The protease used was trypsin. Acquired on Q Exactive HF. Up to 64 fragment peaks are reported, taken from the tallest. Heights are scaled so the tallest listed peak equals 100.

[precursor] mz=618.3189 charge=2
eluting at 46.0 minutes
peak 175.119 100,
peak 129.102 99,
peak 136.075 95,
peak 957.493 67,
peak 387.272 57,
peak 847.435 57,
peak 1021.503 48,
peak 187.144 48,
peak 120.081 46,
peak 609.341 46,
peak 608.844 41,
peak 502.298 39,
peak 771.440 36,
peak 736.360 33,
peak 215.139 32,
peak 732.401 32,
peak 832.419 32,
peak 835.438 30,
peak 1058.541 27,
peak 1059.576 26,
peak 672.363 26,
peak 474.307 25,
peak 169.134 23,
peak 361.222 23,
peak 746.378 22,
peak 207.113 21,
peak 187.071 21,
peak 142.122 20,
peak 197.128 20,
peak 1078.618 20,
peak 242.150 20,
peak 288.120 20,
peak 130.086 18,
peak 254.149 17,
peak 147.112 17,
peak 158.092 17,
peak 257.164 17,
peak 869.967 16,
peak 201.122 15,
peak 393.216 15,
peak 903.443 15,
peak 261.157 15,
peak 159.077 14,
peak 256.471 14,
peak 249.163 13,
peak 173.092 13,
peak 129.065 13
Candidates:
* LTGEVM(+15.99)DIVSR | 99%
Bond coverage: 6 of 10
Observed mass: 1234.623 Da
Order not fixed by the main ion series: L1-T2, G3-E4, M6-D7, V9-S10
Peak labels:
175.119  y1+
361.222  y3+
474.307  y4+
736.360  y6+
835.438  y7+
1021.503  y9+
215.139  b2+
158.092  y1-NH3+
771.440  y7-CH4SO+
197.128  b2-H2O+
254.149  b3-H2O+
187.144  a2+
288.120  internal TGE